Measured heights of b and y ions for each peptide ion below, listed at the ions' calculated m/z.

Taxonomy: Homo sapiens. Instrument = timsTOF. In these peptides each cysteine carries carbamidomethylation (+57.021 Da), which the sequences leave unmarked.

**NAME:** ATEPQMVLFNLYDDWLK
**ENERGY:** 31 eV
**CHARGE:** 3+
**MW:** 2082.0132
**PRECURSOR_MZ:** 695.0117
m/z Height Annotation
527.246 425 b(5)
533.764 999 y(8)++
561.303 560 y(4)
607.298 452 y(9)++
658.286 196 b(6)
663.840 817 y(10)++
676.330 614 y(5)
757.355 540 b(7)
839.393 432 y(6)
870.439 580 b(8)
891.450 405 y(14)++
952.477 236 y(7)
955.971 567 y(15)++
1017.507 547 b(9)
1066.520 310 y(8)
1213.589 439 y(9)
1244.634 243 b(11)
1326.673 371 y(10)
$$$$

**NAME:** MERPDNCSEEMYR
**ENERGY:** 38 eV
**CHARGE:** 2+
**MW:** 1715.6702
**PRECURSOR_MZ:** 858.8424
m/z Height Annotation
469.223 576 y(3)
629.271 717 b(5)
1088.414 517 y(8)
1248.462 787 b(10)
1300.493 999 y(10)
$$$$

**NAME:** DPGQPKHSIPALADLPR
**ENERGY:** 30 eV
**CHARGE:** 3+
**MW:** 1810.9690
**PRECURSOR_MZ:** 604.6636
m/z Height Annotation
500.283 348 y(4)
595.338 252 y(11)++
623.315 344 b(6)
656.854 999 b(13)++
714.367 972 b(14)++
770.910 752 b(15)++
771.941 188 y(14)++
$$$$

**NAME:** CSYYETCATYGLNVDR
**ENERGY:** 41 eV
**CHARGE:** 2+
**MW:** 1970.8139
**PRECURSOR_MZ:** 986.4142
m/z Height Annotation
411.133 999 b(3)
503.257 430 y(4)
574.197 601 b(4)
616.341 414 y(5)
673.363 560 y(6)
703.239 341 b(5)
804.287 430 b(6)
836.426 406 y(7)
937.474 235 y(8)
1008.511 560 y(9)
1035.355 763 b(8)
1136.402 877 b(9)
1168.542 276 y(10)
1398.632 317 y(12)
$$$$

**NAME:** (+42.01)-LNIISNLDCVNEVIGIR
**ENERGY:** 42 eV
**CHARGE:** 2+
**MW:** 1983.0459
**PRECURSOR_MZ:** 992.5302
m/z Height Annotation
270.145 901 b(2)
288.203 338 y(2)
345.224 315 y(3)
383.229 999 b(3)
458.309 541 y(4)
496.313 522 b(4)
557.377 297 y(5)
583.345 207 b(5)
686.420 214 y(6)
800.462 346 y(7)
810.472 225 b(7)
899.531 421 y(8)
925.499 203 b(8)
1059.562 270 y(9)
1085.530 203 b(9)
1174.589 188 y(10)
1184.598 165 b(10)
1287.673 252 y(11)
1401.715 195 y(12)
1427.683 184 b(12)
1488.748 601 y(13)
1526.752 180 b(13)
$$$$

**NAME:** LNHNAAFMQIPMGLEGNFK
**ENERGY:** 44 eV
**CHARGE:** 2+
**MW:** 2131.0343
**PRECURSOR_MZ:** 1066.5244
m/z Height Annotation
365.193 364 b(3)
465.246 458 y(4)
479.236 270 b(4)
550.273 728 b(5)
594.288 718 y(5)
621.310 427 b(6)
707.372 999 y(6)
992.487 614 y(9)
1140.562 759 b(10)
1233.630 541 y(11)
1364.670 437 y(12)
$$$$

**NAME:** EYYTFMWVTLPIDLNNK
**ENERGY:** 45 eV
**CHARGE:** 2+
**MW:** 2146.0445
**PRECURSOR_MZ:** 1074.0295
m/z Height Annotation
293.113 527 b(2)
375.199 999 y(3)
456.177 988 b(3)
557.224 604 b(4)
704.293 977 b(5)
813.446 241 y(7)
835.333 955 b(6)
926.531 604 y(8)
1027.578 307 y(9)
1120.481 615 b(8)
1126.647 329 y(10)
1312.726 307 y(11)
1334.613 637 b(10)
1443.766 670 y(12)
$$$$

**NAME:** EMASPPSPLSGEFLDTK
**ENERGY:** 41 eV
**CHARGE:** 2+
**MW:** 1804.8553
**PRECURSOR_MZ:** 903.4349
m/z Height Annotation
248.160 321 y(2)
332.127 592 b(3)
363.187 992 y(3)
419.159 599 b(4)
476.271 557 y(4)
516.212 671 b(5)
613.265 521 b(6)
623.340 357 y(5)
700.297 749 b(7)
752.383 328 y(6)
797.350 578 b(8)
809.404 485 y(7)
896.436 228 y(8)
910.434 207 b(9)
997.466 250 b(10)
1009.520 257 y(9)
1106.573 250 y(10)
1183.530 307 b(12)
1290.658 999 y(12)
1387.710 328 y(13)
1443.682 221 b(14)
1474.742 250 y(14)
1545.780 207 y(15)
$$$$

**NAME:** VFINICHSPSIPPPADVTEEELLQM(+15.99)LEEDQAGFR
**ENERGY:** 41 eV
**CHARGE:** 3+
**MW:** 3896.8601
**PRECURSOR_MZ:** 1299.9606
m/z Height Annotation
379.209 999 y(3)
578.305 630 y(5)
693.331 562 y(6)
822.374 949 y(7)
912.428 562 y(15)++
973.496 781 b(18)++
1268.646 243 b(11)
1315.618 655 y(23)++
1339.595 907 y(11)
1365.698 756 b(12)
1372.160 210 y(24)++
$$$$

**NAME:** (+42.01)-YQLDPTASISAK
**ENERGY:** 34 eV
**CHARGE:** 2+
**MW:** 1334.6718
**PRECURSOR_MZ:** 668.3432
m/z Height Annotation
305.182 253 y(3)
334.140 835 b(2)
447.224 999 b(3)
505.298 650 y(5)
562.251 226 b(4)
677.383 486 y(7)
774.436 506 y(8)
889.463 438 y(9)
1002.547 410 y(10)
1118.536 267 b(10)
1130.605 301 y(11)
$$$$